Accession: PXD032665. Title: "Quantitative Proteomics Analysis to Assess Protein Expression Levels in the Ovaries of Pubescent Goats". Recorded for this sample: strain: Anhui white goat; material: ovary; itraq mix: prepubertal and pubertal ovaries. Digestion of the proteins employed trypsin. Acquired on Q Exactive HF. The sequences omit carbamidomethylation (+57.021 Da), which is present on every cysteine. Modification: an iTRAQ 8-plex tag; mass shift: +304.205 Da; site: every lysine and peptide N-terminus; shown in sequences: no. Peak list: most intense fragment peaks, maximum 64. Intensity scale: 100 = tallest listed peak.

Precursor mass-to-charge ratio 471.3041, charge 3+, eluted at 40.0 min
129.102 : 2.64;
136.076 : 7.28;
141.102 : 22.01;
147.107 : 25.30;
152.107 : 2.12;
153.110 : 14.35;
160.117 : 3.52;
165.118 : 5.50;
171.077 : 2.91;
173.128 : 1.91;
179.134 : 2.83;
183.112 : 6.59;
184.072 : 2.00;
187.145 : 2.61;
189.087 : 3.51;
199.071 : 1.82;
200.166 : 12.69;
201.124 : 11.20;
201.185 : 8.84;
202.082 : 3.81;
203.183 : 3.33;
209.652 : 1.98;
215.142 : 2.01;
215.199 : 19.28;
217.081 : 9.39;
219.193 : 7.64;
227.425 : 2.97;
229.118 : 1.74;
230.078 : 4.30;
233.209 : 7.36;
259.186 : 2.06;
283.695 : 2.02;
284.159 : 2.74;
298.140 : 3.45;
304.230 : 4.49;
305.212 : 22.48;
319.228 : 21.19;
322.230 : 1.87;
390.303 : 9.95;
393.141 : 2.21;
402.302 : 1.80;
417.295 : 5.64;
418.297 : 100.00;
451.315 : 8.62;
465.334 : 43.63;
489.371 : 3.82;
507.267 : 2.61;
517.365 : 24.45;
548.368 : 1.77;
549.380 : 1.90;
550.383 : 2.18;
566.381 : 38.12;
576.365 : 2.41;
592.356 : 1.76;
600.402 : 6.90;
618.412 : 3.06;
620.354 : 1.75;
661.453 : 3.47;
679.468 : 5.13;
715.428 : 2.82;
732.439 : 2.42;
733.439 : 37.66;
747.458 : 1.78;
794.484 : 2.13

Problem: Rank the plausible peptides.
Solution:
1) IVTLETK - 0.85

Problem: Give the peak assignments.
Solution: 451.315 y1; 418.297 b1; 517.365 b2; 618.412 b3; 600.402 b3-H2O; 390.303 a1; 489.371 a2; 305.212 whole tag

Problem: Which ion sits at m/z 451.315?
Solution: The ion y1 accounts for m/z 451.315: the last residue (K), charge 1+.

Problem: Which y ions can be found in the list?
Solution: y1.

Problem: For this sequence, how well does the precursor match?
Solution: Expected m/z 471.3042; deviation -0.2 ppm.

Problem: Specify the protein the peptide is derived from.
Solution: Potassium calcium-activated channel subfamily N member 2 (KCNN2, A0A452DRB3), residues 780 to 786 (shared; other genes: 1).